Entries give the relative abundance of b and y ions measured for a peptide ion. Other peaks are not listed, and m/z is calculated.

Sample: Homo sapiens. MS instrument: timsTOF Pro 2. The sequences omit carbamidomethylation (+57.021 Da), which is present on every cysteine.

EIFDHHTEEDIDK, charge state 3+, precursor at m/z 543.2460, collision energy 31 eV
[262.140,1000] [y2]
[375.224,474] [y3]
[490.251,518] [y4]
[493.725,526] [y8^2]
[505.229,447] [b4]
[562.254,776] [y9^2]
[619.293,623] [y5]
[619.768,631] [y10^2]
[693.302,610] [y11^2]
[741.313,390] [b12^2]
[748.336,562] [y6]
[749.844,438] [y12^2]
[779.347,404] [b6]
[849.384,382] [y7]
[880.395,452] [b7]
[986.443,522] [y8]

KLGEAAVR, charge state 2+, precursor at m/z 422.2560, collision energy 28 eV
[242.186,144] [b2]
[345.224,295] [y3]
[416.262,351] [y4]
[428.250,71] [b4]
[499.287,179] [b5]
[545.304,275] [y5]
[602.326,1000] [y6]
[715.410,686] [y7]

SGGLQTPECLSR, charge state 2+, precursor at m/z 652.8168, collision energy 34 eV
[315.166,612] [b4]
[375.235,566] [y3]
[443.225,364] [b5]
[535.266,298] [y4]
[544.273,800] [b6]
[761.361,1000] [y6]
[770.368,375] [b8]
[862.409,995] [y7]
[930.399,133] [b9]
[990.467,226] [y8]

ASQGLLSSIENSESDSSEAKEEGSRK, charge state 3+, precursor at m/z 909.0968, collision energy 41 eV
[287.135,656] [b3]
[344.156,138] [b4]
[457.241,1000] [b5]
[570.325,582] [b6]
[576.310,561] [y5]
[705.329,995] [y13^2]
[934.909,524] [y17^2]
[991.451,556] [y18^2]
[1078.483,878] [y20^2]
[1191.567,540] [y22^2]
[1220.078,587] [y23^2]

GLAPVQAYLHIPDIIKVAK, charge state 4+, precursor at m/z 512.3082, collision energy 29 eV
[445.313,922] [y4]
[558.397,706] [y5]
[567.356,1000] [y10^2]
[786.508,729] [y7]
[883.561,682] [y8]

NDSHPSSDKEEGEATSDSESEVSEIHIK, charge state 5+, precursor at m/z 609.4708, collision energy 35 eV
[317.109,331] [b3]
[397.256,323] [y3]
[413.245,459] [y7^2]
[454.168,235] [b4]
[510.340,254] [y4]
[639.382,254] [y5]
[686.833,380] [y12^2]
[706.782,442] [b13^2]
[725.285,365] [b7]
[726.414,1000] [y6]
[730.349,207] [y13^2]
[742.300,370] [b14^2]
[825.483,368] [y7]
[840.312,244] [b8]
[893.854,435] [b17^2]
[954.525,217] [y8]
[1001.891,220] [b19^2]

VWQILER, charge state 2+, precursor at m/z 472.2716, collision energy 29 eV
[286.155,311] [b2]
[304.162,316] [y2]
[414.214,198] [b3]
[417.246,396] [y3]
[530.330,1000] [y4]
[640.382,165] [b5]
[658.388,938] [y5]
[844.468,406] [y6]

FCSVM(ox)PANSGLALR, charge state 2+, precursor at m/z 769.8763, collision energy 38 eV
[308.106,509] [b2]
[395.138,781] [b3]
[494.207,387] [b4]
[529.346,412] [y5]
[616.378,337] [y6]
[641.242,663] [b5]
[730.421,505] [y7]
[801.458,211] [y8]
[809.332,330] [b7]
[898.510,1000] [y9]
[923.375,423] [b8]
[1045.546,365] [y10]
[1144.614,168] [y11]
[1231.646,258] [y12]

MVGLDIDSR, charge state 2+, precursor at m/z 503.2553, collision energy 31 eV
[262.151,867] [y2]
[288.138,326] [b3]
[377.178,883] [y3]
[490.262,607] [y4]
[516.249,148] [b5]
[605.289,1000] [y5]
[718.373,837] [y6]
[744.360,551] [b7]
[775.394,975] [y7]
[874.463,607] [y8]

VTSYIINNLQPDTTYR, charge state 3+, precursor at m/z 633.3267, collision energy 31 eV
[564.303,374] [b5]
[655.305,513] [y5]
[677.387,505] [b6]
[752.357,1000] [y6]
[880.416,454] [y7]
[905.473,333] [b8]
[1221.586,157] [y10]

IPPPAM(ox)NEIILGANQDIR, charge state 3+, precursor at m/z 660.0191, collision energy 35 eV
[288.203,472] [y2]
[387.199,638] [y7^2]
[403.230,550] [y3]
[405.250,642] [b4]
[443.741,598] [y8^2]
[476.287,900] [b5]
[531.289,332] [y4]
[623.322,306] [b6]
[645.331,387] [y5]
[716.369,417] [y6]
[737.365,657] [b7]
[773.390,959] [y7]
[866.408,236] [b8]
[886.474,1000] [y8]
[979.492,144] [b9]
[999.558,281] [y9]
[1092.576,465] [b10]
[1112.642,406] [y10]